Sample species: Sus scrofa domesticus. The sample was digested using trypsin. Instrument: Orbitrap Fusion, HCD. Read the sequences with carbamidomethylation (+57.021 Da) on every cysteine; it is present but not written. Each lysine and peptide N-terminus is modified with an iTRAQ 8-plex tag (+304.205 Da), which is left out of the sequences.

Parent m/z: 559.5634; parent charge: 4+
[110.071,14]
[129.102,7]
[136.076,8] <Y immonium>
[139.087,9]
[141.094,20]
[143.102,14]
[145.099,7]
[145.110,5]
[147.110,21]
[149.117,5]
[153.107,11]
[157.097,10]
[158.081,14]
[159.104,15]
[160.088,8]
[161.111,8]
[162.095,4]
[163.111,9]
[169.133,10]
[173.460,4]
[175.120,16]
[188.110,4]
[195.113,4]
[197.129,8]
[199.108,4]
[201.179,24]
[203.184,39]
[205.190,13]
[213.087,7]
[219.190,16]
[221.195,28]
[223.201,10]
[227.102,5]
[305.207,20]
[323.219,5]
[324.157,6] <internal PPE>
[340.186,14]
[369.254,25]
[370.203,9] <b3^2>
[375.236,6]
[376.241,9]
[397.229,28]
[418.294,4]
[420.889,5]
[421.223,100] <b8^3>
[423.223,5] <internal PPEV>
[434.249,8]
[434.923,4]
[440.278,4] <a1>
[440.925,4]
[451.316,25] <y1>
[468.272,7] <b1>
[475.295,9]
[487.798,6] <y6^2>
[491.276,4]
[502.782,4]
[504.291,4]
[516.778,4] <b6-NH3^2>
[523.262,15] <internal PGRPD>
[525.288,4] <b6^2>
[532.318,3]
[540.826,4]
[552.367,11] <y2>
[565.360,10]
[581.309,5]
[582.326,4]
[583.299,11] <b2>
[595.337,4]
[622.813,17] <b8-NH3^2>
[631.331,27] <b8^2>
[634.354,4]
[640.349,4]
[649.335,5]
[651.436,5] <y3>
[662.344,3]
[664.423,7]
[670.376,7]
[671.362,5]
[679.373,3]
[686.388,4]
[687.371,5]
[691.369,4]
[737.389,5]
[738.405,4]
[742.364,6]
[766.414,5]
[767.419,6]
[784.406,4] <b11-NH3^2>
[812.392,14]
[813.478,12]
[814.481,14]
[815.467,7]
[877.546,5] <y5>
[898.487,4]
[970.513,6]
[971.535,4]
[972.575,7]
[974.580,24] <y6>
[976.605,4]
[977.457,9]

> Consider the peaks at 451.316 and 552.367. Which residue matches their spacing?
Gap 101.051: threonine (T), residue mass 101.048.

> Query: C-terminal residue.
Lysine, symbol K.

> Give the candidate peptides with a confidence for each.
{"YDRPGRPDPPEVTK": "99%"}

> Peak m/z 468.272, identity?
Ion: b1. m/z: 468.272. Corresponds to the first residue (Y), charge 1+.